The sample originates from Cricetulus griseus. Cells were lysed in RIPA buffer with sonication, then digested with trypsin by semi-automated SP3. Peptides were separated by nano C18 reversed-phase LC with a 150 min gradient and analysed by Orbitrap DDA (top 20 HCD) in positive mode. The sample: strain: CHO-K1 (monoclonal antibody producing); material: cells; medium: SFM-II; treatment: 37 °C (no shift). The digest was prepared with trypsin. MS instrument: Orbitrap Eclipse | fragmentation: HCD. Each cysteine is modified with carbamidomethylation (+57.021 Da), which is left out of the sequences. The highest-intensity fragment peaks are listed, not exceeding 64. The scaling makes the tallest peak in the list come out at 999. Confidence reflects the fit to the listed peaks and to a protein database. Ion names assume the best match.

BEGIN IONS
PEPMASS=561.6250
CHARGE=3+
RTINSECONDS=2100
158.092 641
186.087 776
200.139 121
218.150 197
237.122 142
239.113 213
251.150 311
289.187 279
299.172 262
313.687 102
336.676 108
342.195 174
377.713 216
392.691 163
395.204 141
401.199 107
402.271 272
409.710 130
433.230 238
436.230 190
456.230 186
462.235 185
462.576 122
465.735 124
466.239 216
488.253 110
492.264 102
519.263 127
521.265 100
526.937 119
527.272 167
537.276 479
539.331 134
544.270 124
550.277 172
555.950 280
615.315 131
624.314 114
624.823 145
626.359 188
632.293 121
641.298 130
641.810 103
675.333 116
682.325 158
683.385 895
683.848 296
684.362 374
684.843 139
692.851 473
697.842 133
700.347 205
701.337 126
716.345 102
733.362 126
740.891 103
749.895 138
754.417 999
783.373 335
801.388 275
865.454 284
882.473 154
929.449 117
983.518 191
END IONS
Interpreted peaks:
mz,ion
158.09,a2
186.09,b2
200.14,y2-H2O
218.15,y2
239.11,int HT
251.15,int IH
289.19,y3
299.17,b3
313.69,y6 2+
342.20,y7 2+
377.71,y8 2+
392.69,b7-NH3 2+
395.20,int GSHL
401.20,b7 2+
402.27,y4
433.23,y9-NH3 2+
436.23,b4
456.23,b8-H2O 2+
462.24,y13 3+
492.26,y10 2+
519.26,b5-H2O
537.28,b5
539.33,y5
555.95,precursor-NH3 3+
615.32,y12-H2O 2+
624.31,y12 2+
626.36,y6
632.29,b12-H2O 2+
641.30,b12 2+
682.33,b6-H2O
683.39,y7
683.85,y13-H2O 2+
692.85,y13 2+
697.84,b13 2+
700.35,b6
733.36,b14 2+
740.89,y14-NH3 2+
754.42,y8
783.37,b7-H2O
801.39,b7
865.45,y9-NH3
882.47,y9
929.45,b8
983.52,y10
Top hit: NAIHTYTQAGSHLAAK
Est. probability: 0.99
Modified residues: none; Formula: C73H115N23O23; From protein: Catalase (Cat, G3GYY6); Residues: 535-550; Measured neutral mass: 1681.853 Da; Order taken from the database: N1-A2, A15-K16